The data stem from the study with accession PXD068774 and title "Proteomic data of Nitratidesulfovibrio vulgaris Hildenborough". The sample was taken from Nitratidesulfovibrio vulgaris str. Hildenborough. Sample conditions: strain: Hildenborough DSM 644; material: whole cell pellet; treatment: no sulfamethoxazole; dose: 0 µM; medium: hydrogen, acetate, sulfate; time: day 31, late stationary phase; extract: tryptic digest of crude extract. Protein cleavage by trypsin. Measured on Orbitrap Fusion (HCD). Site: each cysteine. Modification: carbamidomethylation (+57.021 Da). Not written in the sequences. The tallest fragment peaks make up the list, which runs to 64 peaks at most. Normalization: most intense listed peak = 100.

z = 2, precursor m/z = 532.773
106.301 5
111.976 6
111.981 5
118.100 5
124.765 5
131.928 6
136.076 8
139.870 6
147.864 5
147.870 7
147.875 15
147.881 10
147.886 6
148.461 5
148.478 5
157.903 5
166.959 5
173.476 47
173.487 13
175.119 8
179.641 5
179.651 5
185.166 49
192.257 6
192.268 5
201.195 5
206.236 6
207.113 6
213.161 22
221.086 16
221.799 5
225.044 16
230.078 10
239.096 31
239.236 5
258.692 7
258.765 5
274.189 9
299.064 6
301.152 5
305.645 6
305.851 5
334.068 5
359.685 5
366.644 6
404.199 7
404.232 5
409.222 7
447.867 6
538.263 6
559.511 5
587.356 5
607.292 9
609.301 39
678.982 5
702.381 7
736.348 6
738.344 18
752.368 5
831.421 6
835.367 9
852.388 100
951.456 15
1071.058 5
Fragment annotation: 136.08 Imm-Y | 175.12 y1 | 185.17 a2 | 213.16 b2 | 409.22 y3 | 538.26 y4 | 609.30 y5 | 738.34 y6 | 835.37 y7-NH3 | 852.39 y7 | 951.46 y8
Peptide: IVNEAEAYR (0.99)
Elemental formula: C46H73N13O16 | Monoisotopic mass: 1063.5298 Da | Explained intensity: 41% | Bonds covered: 7 of 8 | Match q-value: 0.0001 | Protein match: Protein HflK (DVU_0684, Q72E94) | Residues: 268-276 | Species: Nitratidesulfovibrio vulgaris | Measured neutral mass: 1063.531 Da | Order taken from the database: A7-Y8